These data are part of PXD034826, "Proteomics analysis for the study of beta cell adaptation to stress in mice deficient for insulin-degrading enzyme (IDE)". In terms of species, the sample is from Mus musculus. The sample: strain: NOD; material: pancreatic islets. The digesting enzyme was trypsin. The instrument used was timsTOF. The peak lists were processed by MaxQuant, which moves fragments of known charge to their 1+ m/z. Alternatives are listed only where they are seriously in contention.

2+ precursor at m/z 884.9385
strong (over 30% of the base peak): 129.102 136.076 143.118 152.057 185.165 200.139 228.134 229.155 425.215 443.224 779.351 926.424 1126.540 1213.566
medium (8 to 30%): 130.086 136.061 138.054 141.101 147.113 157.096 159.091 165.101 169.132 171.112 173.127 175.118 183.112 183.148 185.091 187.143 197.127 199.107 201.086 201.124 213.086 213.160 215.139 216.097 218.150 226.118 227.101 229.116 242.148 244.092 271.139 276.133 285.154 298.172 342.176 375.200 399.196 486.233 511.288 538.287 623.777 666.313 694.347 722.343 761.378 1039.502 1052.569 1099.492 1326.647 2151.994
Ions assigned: 147.11: y1 | 218.15: y2 | 779.35: y9 | 926.42: y10 | 1039.50: y11 | 1126.54: y12 | 1213.57: y13 | 1326.65: y14 | 171.11: b1 | 228.13: b2 | 342.18: b3 | 443.22: b4 | 129.10: y1-H2O | 130.09: y1-NH3 | 201.12: y2-NH3 | 425.22: b4-H2O | 143.12: a1 | 200.14: a2 | 187.14: internal TI-CO | 197.13: internal TI-H2O | 215.14: internal TI | 216.10: internal NT | 375.20: internal LFGG
Peptide call: [Carbamidomethyl]-LGNTISSLFGGGTSSDAK [probable, 90%]
Modified residues: carbamidomethylation on the N-terminus
Calculated monoisotopic mass: 1767.8639 Da
Intensity explained: 50%
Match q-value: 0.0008
Protein: Hypoxia up-regulated protein 1 (Hyou1, Q9JKR6)
Species: Mus musculus
Precursor neutral mass: 1767.862 Da
Stretches of unproven order: G10-D16